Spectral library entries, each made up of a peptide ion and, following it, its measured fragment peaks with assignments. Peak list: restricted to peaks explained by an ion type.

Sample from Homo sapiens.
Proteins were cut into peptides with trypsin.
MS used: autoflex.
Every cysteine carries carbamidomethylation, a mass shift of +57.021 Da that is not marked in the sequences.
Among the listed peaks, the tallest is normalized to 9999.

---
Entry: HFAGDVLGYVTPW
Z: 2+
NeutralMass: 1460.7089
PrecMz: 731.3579
masses: [302.148,364.181,403.190,528.216,580.790,627.283,722.340,740.368,797.392,960.453,961.460,1059.518,1142.560,1160.573,1161.576]
heights: [9999,694,2423,957,1830,2524,722,2490,3552,1864,2132,2081,2322,7655,8129]
annotation: ["y2","internal YVT","y3","b5","b11++","b6","y6","b7","b8","b9","b9 isotope","b10","b11-H2O","b11","b11 isotope"]
Reliability: 0.99

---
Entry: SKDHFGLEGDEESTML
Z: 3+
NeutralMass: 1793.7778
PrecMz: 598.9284
masses: [534.735,543.749,608.267,615.295,663.775,672.780,707.297,709.301,716.299,757.819,766.826,767.331,823.336,832.352,914.435,1086.490,1514.638]
heights: [1088,1670,3706,1313,1001,3867,8017,807,5122,9999,2778,4087,3403,2008,1670,889,743]
annotation: ["b10-H2O++","b10++","b11++","b5","b12-H2O++","b12++","b13-H2O++","y6","b13++","b14-H2O++","b14++","b14++ isotope","b15-H2O++","b15++","b8","b10","b14-H2O"]
Reliability: 0.99

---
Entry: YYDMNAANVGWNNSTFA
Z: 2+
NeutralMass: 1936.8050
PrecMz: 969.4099
masses: [327.132,442.154,573.197,653.293,741.256,758.279,801.323,812.290,829.312,839.370,879.356,896.385,960.400,995.462,1025.405,1042.426]
heights: [3140,4457,1996,2913,2310,5487,5690,2234,3792,4406,2412,8048,2398,1696,6342,9999]
annotation: ["b2","b3","b4","y6","b6-NH3","b6","a7","b7-NH3","b7","y7","y8-NH3","y8","parent-H2O++","y9","b9-NH3","b9"]
Reliability: 0.99